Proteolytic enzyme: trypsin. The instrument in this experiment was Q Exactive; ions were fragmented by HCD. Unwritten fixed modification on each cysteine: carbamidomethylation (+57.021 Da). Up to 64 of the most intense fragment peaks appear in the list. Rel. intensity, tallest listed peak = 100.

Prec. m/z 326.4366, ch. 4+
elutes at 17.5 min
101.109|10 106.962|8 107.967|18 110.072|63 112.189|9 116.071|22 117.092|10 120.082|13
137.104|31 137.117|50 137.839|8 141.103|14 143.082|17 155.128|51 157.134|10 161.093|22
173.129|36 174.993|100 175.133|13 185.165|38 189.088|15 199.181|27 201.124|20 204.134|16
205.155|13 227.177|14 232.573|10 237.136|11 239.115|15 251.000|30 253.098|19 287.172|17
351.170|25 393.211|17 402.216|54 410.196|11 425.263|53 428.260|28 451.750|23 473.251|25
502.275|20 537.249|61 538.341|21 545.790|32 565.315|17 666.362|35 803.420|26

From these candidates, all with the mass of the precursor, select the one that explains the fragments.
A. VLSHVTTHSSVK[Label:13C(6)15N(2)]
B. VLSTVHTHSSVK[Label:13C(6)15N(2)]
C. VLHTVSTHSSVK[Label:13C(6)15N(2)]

B

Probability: 99%
Annotated peaks: imm(H) = 110.072 | y7++ = 402.216 | y1 = 155.128 | y1-H2O = 137.117 | a2 = 185.165 | y6 = 666.362 | y10++ = 545.790 | y4 = 428.260 | y7 = 803.420 | y8++ = 451.750 | y9++ = 502.275 | y5 = 565.315 | y7-H2O++ = 393.211